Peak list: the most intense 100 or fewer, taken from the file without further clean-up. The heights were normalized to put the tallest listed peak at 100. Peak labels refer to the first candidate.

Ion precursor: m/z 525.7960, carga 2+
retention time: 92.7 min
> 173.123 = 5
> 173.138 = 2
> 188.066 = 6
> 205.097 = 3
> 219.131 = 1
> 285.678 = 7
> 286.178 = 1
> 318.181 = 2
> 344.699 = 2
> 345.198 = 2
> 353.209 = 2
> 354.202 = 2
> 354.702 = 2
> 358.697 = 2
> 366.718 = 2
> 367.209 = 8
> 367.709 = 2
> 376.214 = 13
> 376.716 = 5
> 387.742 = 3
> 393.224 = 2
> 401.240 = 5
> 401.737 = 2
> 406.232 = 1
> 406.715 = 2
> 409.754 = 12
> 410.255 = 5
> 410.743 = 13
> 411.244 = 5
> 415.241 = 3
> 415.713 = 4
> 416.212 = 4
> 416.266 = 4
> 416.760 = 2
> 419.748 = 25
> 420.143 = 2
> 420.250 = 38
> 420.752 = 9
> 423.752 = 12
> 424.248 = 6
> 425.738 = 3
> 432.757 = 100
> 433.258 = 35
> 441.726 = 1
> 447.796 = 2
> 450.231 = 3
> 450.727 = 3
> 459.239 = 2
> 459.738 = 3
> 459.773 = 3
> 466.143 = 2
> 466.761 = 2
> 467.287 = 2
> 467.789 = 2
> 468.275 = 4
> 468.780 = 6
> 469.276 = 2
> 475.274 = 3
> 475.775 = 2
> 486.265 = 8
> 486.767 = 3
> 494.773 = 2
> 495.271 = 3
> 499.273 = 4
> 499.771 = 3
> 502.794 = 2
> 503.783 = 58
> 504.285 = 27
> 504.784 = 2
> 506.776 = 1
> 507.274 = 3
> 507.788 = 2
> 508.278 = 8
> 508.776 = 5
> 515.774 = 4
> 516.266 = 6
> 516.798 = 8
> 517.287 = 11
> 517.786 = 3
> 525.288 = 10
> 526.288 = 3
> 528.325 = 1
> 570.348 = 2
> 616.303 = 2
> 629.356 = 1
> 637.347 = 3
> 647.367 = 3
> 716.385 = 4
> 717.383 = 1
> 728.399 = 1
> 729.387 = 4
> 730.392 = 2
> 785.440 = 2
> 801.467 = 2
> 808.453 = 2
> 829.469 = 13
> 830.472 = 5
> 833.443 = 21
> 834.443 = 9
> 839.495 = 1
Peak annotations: 205.097 y1 +W, 318.181 y2 +L, 637.347 y4 +RY, 425.738 y6 2+ +GR, 475.274 y7 2+ +V, 570.348 b5, 285.678 b5 2+, 367.209 b6 2+ +Y, 423.752 b7 2+ +L, 833.443 y6-NH3, 466.761 y7-NH3 2+, 716.385 b6-NH3, 358.697 b6-NH3 2+, 829.469 b7-NH3, 415.241 b7-NH3 2+, 517.287 p-NH3 2+, 433.258 internal-RYL, 286.178 b5 2+ isotope, 367.709 b6 2+ isotope, 475.775 y7 2+ isotope, 517.786 p-NH3 2+ isotope, 717.383 b6-NH3 isotope, 830.472 b7-NH3 isotope, 834.443 y6-NH3 isotope
Peptide matches:
* TVGRRYLW (99%)
Modified residues: none | Intensity explained: 24% | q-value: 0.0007 | Taxon: Homo sapiens | Measured neutral mass: 1049.577 Da | Residues whose order the peaks leave open: G3-R4

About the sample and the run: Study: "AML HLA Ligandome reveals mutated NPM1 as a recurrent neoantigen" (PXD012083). The material is from Homo sapiens. The study profiles HLA class I and class II (HLA-DR) ligandomes of primary acute myeloid leukemia tumor samples and two AML cell lines to look for endogenous neoantigens from recurrent shared mutations such as NPM1. Thirteen patient PBMC samples were each measured three times with complementary acquisition methods on an Orbitrap Elite, and the cell lines were measured on a Fusion Lumos. Conditions of this sample: material: peripheral blood mononuclear cells; clinical group: acute myeloid leukemia; extract: HLA-bound peptides (immunoprecipitation). Enzyme: none (no digestion step). Precursor fragmentation: CID.